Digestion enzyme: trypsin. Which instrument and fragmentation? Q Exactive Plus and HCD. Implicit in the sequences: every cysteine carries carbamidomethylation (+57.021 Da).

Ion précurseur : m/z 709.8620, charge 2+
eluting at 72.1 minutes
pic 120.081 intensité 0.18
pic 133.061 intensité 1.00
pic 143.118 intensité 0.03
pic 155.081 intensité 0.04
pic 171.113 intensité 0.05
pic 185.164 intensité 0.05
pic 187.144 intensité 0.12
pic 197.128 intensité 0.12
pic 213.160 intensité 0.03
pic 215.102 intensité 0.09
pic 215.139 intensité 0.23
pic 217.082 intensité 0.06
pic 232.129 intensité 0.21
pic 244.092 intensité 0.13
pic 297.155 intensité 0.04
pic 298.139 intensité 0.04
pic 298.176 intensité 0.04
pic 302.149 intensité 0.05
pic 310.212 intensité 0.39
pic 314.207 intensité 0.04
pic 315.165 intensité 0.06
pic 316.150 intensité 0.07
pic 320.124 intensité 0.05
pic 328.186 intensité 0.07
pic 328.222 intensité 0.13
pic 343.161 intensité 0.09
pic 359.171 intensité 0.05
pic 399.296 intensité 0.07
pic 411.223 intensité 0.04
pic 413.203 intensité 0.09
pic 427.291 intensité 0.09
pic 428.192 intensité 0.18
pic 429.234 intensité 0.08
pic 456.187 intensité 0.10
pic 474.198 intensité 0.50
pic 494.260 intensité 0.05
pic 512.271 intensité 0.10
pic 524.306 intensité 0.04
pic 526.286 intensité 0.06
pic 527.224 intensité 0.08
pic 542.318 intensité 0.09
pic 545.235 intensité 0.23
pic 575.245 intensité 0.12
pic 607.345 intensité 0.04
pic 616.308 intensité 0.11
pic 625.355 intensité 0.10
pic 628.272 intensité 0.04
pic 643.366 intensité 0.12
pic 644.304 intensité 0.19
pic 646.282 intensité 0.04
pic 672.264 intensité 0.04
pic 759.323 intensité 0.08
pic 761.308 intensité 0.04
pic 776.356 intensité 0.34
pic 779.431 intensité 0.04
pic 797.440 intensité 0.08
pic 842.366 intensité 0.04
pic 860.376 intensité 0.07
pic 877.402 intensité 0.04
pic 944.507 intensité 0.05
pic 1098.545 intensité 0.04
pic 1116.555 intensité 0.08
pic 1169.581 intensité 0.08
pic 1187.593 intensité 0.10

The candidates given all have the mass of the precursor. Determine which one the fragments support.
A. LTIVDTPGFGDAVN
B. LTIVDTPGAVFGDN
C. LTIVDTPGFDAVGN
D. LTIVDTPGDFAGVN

A
Matches among the b and y ions: 13 for A, 9 for B, 10 for C and 11 for D.

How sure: 99%
Labelled peaks:
m/z 120.081: Imm-F
m/z 133.061: y1
m/z 143.118: int(AV-CO)
m/z 155.081: int(PG)
m/z 171.113: int(AV)
m/z 185.164: int(IV-CO)
m/z 187.144: a2
m/z 197.128: b2-H2O
m/z 213.160: int(IV)
m/z 215.102: y2-NH3
m/z 215.139: b2
m/z 217.082: int(DT)
m/z 232.129: y2
m/z 244.092: int(GDA)
m/z 298.139: int(VDT-H2O)
m/z 302.149: int(PGF)
m/z 310.212: b3-H2O
m/z 314.207: int(TIV)
m/z 316.150: int(VDT)
m/z 320.124: int(FGD)
m/z 328.186: int(IVD)
m/z 328.222: b3
m/z 343.161: int(GDAV)
m/z 359.171: int(PGFG)
m/z 399.296: a4
m/z 413.203: int(VDTP)
m/z 427.291: b4
m/z 429.234: int(TIVD)
m/z 474.198: int(PGFGD)
m/z 524.306: b5-H2O
m/z 542.318: b5
m/z 545.235: int(PGFGDA)
m/z 625.355: b6-H2O
m/z 643.366: b6
m/z 759.323: y8-NH3
m/z 776.356: y8
m/z 779.431: b8-H2O
m/z 797.440: b8
m/z 860.376: y9-NH3
m/z 877.402: y9
m/z 944.507: b9
m/z 1098.545: b11-H2O
m/z 1116.555: b11
m/z 1169.581: b12-H2O
m/z 1187.593: b12